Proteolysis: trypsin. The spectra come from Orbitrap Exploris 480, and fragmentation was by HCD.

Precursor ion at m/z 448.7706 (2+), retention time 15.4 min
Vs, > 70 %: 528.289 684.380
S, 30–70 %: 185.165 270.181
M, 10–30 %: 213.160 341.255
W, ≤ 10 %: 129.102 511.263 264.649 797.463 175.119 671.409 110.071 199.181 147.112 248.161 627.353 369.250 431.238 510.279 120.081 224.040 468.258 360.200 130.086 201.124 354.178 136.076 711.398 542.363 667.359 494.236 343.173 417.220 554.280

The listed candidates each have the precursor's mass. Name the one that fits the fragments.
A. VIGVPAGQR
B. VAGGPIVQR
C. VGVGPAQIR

A. b and y ion matches: 11 for A, 2 for B and 2 for C.

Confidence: very strong
Assignments: 528.289 (y(5)); 684.380 (y(7)); 185.165 (a(2)); 270.181 (b(3)); 213.160 (b(2)); 341.255 (a(4)); 511.263 (y(5)-NH3); 264.649 (y(5)^2); 797.463 (y(8)); 175.119 (y(1)); 627.353 (y(6)); 369.250 (b(4)); 431.238 (y(4)); 360.200 (y(3)); 354.178 (int PAGQ); 667.359 (y(7)-NH3); 343.173 (y(3)-NH3)